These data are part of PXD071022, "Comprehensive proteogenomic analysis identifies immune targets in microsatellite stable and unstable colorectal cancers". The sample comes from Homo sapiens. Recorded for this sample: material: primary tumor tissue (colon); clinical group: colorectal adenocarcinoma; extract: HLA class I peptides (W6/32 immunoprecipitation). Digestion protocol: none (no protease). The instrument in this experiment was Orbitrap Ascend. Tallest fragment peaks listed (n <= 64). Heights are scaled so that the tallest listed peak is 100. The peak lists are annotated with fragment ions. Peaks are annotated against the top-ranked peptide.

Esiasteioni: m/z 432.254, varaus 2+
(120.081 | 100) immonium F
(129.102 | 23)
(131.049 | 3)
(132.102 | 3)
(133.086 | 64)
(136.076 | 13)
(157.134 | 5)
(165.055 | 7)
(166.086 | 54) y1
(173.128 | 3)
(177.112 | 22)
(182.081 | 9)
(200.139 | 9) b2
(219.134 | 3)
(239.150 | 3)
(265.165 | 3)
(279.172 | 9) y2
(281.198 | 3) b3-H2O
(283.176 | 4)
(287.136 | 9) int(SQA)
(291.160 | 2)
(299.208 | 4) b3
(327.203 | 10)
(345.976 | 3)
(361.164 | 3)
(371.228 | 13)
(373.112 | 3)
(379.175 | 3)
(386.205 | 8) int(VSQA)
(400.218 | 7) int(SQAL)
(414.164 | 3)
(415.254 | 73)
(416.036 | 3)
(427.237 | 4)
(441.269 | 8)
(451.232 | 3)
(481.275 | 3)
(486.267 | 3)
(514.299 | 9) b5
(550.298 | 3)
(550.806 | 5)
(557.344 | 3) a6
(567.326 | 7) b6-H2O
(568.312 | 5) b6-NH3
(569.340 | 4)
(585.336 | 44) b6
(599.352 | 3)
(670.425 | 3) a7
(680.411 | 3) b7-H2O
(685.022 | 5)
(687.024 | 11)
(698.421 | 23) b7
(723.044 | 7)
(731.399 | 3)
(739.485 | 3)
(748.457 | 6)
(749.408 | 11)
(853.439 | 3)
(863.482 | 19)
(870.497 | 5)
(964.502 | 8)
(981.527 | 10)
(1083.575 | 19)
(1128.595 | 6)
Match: AKVSQALF, fairly high
Modified residues: none
Monoisotopic mass: 862.4913 Da
Bond coverage: 5 of 7
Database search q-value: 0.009
Precursor neutral mass: 862.493 Da
Residues the ladder does not order: A1-K2, S4-Q5